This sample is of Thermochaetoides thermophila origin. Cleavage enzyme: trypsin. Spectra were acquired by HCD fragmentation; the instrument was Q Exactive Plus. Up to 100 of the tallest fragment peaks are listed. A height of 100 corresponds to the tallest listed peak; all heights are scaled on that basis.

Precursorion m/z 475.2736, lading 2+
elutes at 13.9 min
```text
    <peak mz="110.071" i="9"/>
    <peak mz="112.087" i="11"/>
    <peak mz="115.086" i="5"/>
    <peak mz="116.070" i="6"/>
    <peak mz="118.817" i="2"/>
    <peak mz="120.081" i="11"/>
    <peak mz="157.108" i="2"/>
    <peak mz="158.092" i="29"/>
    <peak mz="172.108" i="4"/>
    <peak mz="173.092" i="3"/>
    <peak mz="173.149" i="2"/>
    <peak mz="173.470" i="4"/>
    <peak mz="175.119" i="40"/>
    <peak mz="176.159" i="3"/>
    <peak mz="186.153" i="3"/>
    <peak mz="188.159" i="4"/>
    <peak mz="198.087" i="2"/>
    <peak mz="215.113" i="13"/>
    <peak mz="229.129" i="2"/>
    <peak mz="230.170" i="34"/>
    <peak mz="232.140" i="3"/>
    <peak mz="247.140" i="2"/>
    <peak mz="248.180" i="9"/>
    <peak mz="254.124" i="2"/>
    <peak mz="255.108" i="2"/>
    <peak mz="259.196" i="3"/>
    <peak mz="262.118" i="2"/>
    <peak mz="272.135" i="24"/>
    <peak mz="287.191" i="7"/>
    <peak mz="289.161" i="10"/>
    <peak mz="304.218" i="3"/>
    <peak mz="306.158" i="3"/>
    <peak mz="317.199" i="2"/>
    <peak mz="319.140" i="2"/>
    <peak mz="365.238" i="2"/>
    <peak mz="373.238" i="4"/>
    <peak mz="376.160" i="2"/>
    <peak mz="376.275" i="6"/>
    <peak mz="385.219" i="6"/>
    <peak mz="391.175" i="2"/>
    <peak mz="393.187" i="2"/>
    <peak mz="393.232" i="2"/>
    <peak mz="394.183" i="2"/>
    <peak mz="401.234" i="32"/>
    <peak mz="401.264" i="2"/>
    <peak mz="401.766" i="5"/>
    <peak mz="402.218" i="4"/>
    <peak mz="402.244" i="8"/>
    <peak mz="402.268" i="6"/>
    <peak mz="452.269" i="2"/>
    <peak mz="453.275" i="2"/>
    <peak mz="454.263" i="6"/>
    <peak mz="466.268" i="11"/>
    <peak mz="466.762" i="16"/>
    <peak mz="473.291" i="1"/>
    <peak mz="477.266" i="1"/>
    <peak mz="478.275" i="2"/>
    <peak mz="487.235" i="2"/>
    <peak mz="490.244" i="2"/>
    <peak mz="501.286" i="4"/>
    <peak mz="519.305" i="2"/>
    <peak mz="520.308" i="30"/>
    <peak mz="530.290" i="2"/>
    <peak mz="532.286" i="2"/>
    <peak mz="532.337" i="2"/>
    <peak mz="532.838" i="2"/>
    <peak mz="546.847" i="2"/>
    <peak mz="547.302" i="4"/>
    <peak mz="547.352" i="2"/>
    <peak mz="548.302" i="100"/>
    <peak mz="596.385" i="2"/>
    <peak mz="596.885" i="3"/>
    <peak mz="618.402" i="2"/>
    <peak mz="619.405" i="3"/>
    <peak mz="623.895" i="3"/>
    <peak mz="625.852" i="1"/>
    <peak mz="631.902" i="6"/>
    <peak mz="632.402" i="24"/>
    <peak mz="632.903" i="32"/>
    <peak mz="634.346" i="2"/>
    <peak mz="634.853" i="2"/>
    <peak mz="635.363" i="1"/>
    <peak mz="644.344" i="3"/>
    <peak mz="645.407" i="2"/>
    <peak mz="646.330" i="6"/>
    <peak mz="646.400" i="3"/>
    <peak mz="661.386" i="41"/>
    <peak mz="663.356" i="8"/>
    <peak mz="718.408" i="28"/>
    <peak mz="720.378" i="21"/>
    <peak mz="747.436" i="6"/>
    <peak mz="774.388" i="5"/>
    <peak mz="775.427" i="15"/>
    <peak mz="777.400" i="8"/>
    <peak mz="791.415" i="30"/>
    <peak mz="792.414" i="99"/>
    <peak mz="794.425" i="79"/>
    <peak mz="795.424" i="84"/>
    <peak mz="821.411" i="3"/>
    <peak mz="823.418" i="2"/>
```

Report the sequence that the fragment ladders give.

Since the precursor at m/z 475.2736 has charge 2+, its neutral mass is 948.533 Da.

y ladder, read from the C-terminal end, beginning with water plus a proton (19.018):
y1 175.119: +156.101 = R
y2 232.140: +57.021 = G
y3 289.161: +57.021 = G
y4 402.244: +113.083 = L/I
y6 663.356: +261.112 = tentatively F + N, order unknown
Spacing between the final y ion and MH+: 286.18 = G with the terminal +229.16

b series (read from the N-terminus; start 1.007, a proton):
b1 287.191: +286.184 = G with the terminal +229.16
b2 401.234: +114.043 = N
b3 548.302: +147.068 = F
b4 661.386: +113.084 = L/I
b5 718.408: +57.022 = G
b6 775.427: +57.019 = G
Beyond the last b ion, up to the whole peptide (MH+, less water): 156.10 = R

It matches [TMT6plex]-GNFIGGR, which is 948.534 Da by calculation. The masses do not tell L from I, so that choice is not read from the ladders.

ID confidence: 0.99
Interpreted peaks: b3+ at 548.30; b4+ at 661.39; y1+ at 175.12; whole tag at 230.17; b2+ at 401.23; a3+ at 520.31; y1-NH3+ at 158.09; b5+ at 718.41; y3-NH3+ at 272.14; parent-NH3++ at 466.76; b6+ at 775.43; y2-NH3+ at 215.11; parent-H2O++ at 466.27; imm. F at 120.08; imm. R-NH3 at 112.09; y3+ at 289.16; y6+ at 663.36; y4+ at 402.24; b1+ at 287.19; y6-NH3+ at 646.33; a6+ at 747.44; y4-NH3+ at 385.22; a2+ at 373.24; y2+ at 232.14; a1+ at 259.20; int. NF at 262.12; y5-NH3+ at 532.29; y1-H2O+ at 157.11; b3-H2O+ at 530.29